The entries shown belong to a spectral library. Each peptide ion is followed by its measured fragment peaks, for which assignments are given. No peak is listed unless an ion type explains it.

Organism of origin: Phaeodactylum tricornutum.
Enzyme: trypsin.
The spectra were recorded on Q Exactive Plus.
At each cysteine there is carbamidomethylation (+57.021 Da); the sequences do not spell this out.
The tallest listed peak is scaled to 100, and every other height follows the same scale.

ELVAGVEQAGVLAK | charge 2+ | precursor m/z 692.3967
101.071	16	Q immonium
102.055	21	a1
129.102	74	y1-H2O
130.086	21	y1-NH3
147.112	41	y1
200.139	9	y2-H2O
201.123	14	y2-NH3
215.138	100	a2
218.149	17	y2
225.122	17	b2-H2O
228.133	23	internal VAG
243.133	100	b2
284.195	22	internal LVA
286.140	9	internal GVE
324.190	28	b3-H2O
327.201	14	internal VAGV
331.232	18	y3
342.200	18	b3
357.173	11	internal VEQ
452.249	12	b5-H2O
487.321	17	y5
558.360	16	y6
686.417	9	y7
815.459	35	y8
971.550	36	y10
1042.591	29	y11
Confidence: 0.99